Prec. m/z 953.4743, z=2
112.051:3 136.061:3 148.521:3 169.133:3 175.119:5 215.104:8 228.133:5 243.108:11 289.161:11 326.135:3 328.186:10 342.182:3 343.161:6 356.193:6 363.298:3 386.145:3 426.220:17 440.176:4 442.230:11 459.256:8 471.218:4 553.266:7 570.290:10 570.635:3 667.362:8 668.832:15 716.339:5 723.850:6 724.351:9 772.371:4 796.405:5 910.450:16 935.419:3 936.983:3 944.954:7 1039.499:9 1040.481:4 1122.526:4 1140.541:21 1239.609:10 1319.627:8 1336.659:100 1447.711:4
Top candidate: VDLNQPVTENEQIHNR, near certain
Mods: none; Chemical formula: C79H128N26O29; Mass error: -0.0 ppm; Matched intensity: 83%; Bond coverage: 12 of 15; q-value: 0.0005; Stretches of unproven order: V1-D2, P6-V7, Q12-I13
Peak labels: y1+ at 175.119, y2+ at 289.161, y3+ at 426.220, y5+ at 667.362, y6+ at 796.405, y7+ at 910.450, y8+ at 1039.499, y9+ at 1140.541, y11+ at 1336.659, y11++ at 668.832, b2+ at 215.104, b3+ at 328.186, b4+ at 442.230, b5+ at 570.290, y9-H2O+ at 1122.526, y11-NH3+ at 1319.627, y12-NH3+ at 1447.711, y12-H2O++ at 723.850, y12-NH3++ at 724.351, b5-NH3+ at 553.266, parent-NH3++ at 944.954, int LN at 228.133, int NQ at 243.108, int DLN at 343.161, int LNQ at 356.193, int DLNQ at 471.218

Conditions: Digestion protease: trypsin. Acquisition details: instrument Orbitrap Exploris 480, fragmentation HCD.